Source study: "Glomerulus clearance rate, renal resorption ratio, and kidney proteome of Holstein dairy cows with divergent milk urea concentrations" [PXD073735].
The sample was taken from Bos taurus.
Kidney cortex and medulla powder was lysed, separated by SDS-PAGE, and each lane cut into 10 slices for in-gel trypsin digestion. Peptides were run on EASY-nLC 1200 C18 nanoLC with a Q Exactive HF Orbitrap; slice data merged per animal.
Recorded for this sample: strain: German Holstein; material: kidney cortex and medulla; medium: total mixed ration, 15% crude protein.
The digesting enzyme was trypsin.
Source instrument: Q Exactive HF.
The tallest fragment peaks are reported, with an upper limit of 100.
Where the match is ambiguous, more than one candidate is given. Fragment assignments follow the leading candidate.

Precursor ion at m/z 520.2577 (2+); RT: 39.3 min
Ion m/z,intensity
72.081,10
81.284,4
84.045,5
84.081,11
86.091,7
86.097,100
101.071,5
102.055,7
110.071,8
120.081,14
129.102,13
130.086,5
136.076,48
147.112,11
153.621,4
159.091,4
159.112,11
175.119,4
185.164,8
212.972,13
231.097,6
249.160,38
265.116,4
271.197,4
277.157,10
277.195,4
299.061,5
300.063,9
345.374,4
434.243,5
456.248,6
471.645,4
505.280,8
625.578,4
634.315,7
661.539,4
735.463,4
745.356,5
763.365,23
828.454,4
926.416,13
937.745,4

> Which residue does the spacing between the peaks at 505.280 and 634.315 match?
They sit 129.035 apart, and that matches glutamate (E) (residue mass 129.043).

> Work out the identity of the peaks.
84.05 = immonium E-H2O, 84.08 = immonium K-NH3, 86.10 = immonium L/I, 102.06 = immonium E, 129.10 = y1-H2O, 130.09 = y1-NH3, 136.08 = immonium Y, 147.11 = y1, 159.09 = immonium W, 249.16 = a2, 277.16 = b2, 434.24 = y3, 505.28 = y4, 634.32 = y5, 745.36 = y6-H2O, 763.37 = y6, 926.42 = y7

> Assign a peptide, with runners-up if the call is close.
IYEEAWTK
Posterior probability: 0.99
Lower-ranked matches: -

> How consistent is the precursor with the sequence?
The calculated m/z equals 520.2584; accordingly, the error equals -1.3 ppm.

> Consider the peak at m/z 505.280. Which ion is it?
The peak at m/z 505.280 is the ion y4, which here means the last 4 residues (AWTK), charge 1+.

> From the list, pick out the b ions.
b2.